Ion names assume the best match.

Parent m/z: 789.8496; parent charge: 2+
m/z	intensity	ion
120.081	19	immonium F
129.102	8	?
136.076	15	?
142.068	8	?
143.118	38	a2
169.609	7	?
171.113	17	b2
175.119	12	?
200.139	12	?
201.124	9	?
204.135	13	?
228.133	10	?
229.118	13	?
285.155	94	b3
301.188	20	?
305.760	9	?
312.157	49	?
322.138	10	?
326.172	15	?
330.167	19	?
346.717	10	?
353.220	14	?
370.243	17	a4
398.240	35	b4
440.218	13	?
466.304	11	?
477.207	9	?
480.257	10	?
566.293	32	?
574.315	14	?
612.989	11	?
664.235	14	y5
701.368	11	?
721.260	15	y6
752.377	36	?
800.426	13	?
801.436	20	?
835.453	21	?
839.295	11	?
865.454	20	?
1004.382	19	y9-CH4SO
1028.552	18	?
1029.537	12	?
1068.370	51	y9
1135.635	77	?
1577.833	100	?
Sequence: GLNLLAEM(ox)GHDDMF (highly likely, 90%)
PTMs: oxidation on M8 | Calculated mass: 1577.6854 Da | Error: -0.5 ppm | Matched intensity: 32% | Cleavages seen: 6 of 13 | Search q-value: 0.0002 | Precursor neutral mass: 1577.685 Da

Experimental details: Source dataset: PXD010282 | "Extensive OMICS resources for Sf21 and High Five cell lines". Species listed for the study: Spodoptera frugiperda and Trichoplusia ni. Enzyme used for proteolysis: trypsin. Multiply charged fragments may be listed at their singly charged m/z, since the data were charge-deconvoluted.